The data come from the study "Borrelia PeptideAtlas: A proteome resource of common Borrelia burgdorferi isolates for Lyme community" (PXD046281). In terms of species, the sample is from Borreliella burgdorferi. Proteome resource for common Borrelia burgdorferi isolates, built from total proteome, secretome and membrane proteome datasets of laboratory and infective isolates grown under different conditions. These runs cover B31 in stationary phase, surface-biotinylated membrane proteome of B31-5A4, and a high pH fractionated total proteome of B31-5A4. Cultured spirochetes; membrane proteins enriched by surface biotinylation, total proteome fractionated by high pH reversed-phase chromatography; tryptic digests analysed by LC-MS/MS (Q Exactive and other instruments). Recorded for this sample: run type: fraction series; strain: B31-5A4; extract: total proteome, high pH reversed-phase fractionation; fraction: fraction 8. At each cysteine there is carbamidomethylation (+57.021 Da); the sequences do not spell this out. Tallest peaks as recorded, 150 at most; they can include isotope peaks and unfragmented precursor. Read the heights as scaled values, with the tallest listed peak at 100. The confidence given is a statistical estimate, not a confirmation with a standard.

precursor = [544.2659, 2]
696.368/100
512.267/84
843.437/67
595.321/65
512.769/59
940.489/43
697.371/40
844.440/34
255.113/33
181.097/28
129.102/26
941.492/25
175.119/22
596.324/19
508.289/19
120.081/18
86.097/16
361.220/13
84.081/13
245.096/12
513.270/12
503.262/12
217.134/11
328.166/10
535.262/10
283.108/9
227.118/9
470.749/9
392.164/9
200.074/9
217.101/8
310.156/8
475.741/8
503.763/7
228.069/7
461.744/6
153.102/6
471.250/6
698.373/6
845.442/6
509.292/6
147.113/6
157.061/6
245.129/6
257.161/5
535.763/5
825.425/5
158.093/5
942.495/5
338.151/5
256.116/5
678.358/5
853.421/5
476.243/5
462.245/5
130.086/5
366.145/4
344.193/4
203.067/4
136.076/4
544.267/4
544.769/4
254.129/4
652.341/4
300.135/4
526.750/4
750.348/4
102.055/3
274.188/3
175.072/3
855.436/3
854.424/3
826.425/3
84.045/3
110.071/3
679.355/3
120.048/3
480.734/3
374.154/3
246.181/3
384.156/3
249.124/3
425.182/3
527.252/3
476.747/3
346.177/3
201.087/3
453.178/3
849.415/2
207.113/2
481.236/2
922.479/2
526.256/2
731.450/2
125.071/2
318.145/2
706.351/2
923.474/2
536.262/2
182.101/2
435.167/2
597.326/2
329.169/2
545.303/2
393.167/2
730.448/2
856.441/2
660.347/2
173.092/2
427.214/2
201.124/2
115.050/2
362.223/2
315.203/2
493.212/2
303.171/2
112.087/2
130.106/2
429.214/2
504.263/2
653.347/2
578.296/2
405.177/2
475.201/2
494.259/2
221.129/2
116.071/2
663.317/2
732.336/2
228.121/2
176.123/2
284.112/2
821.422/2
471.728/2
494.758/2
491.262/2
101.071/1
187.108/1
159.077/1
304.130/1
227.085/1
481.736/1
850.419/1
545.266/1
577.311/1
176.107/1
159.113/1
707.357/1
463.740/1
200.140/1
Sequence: M[Oxidation]PFTSFSVR
Match confidence: confident, 99%
Alternative assignments: n/a
Modifications: oxidation on M1 | Monoisotopic mass: 1086.5168 Da | Backbone bonds with an ion: 8 of 8 | Measured neutral mass: 1086.517 Da
Ion assignments:
mz,ion
696.368,y6+
512.267,parent-CH4SO++
843.437,y7+
595.321,y5+
512.769,parent-CH4SO++ isotope
940.489,y8+
697.371,y6+ isotope
844.440,y7+ isotope
181.097,b2-CH4SO+
941.492,y8+ isotope
175.119,y1+
596.324,y5+ isotope
508.289,y4+
120.081,F immonium
361.220,y3+
245.096,b2+
513.270,parent-CH4SO++ 2nd isotope
217.134,int PF-CO
328.166,b3-CH4SO+
535.262,parent-H2O++
470.749,y8++
392.164,b3+
217.101,a2+
461.744,y8-H2O++
471.250,y8++ isotope
698.373,y6+ 2nd isotope
845.442,y7+ 2nd isotope
509.292,y4+ isotope
245.129,int PF
257.161,y2-NH3+
535.763,parent-H2O++ isotope
825.425,y7-H2O+
158.093,y1-NH3+
942.495,y8+ 2nd isotope
678.358,y6-H2O+
462.245,y8-H2O++ isotope
344.193,y3-NH3+
544.267,parent++
544.769,parent++ isotope
750.348,b7-CH4SO+
274.188,y2+
826.425,y7-H2O+ isotope
679.355,y6-H2O+ isotope
120.048,a1+
374.154,b3-H2O+
249.124,int FT
346.177,int PFT
849.415,b8-CH4SO+
922.479,y8-H2O+
923.474,y8-H2O+ isotope
536.262,parent-H2O++ 2nd isotope
182.101,b2-CH4SO+ isotope
597.326,y5+ 2nd isotope
329.169,b3-CH4SO+ isotope
393.167,b3+ isotope
362.223,y3+ isotope
493.212,b4+
112.087,R-NH3 immonium
429.214,b4-CH4SO+
578.296,y5-NH3+
475.201,b4-H2O+
221.129,int FT-CO
663.317,b6-CH4SO+
176.123,y1+ isotope
491.262,y4-NH3+
187.108,int SV
227.085,b2-H2O+
850.419,b8-CH4SO+ isotope
545.266,parent++ 2nd isotope
577.311,y5-H2O+
159.113,int SV-CO